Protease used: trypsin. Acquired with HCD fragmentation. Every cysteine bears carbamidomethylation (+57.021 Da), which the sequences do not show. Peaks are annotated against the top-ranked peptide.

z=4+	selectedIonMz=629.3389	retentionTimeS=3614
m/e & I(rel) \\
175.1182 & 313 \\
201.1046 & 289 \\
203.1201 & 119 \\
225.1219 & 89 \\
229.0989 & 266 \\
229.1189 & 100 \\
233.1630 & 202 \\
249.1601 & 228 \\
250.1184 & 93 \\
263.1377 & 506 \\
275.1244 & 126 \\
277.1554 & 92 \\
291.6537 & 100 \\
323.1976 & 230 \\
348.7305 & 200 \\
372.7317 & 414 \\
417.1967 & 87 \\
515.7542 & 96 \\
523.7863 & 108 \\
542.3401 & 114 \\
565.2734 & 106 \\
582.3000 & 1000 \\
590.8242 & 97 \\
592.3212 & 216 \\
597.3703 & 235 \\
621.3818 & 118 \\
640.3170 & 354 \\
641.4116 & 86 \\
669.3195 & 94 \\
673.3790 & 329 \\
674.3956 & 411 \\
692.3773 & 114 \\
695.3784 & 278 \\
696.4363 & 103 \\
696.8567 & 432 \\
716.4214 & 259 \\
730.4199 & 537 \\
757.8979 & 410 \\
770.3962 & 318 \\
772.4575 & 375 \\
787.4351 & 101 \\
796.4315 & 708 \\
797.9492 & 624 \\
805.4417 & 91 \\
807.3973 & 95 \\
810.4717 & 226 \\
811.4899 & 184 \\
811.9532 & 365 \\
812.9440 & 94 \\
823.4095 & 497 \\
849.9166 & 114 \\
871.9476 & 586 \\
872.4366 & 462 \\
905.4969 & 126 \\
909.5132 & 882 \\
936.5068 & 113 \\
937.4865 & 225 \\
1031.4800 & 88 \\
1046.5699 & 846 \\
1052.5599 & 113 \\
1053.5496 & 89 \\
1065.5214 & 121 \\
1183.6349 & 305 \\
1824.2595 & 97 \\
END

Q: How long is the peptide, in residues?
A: Peptide length = 20 residues.

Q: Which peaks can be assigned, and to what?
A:
- 175.1182: y1
- 201.1046: internal PM-CO
- 229.0989: internal PM
- 275.1244: internal HH
- 291.6537: y4(2+)
- 523.7863: y8(2+)
- 542.3401: b4
- 565.2734: y4-NH3
- 582.3000: y4
- 592.3212: y9(2+)
- 673.3790: b5
- 692.3773: y11(2+)
- 695.3784: y5
- 757.8979: y12(2+)
- 772.4575: b6
- 796.4315: y6
- 823.4095: y13(2+)
- 871.9476: y14(2+)
- 909.5132: y7
- 1046.5699: y8
- 1183.6349: y9

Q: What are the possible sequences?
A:
#1 KKWVMVPMMSLHHLTIPYFR [99%]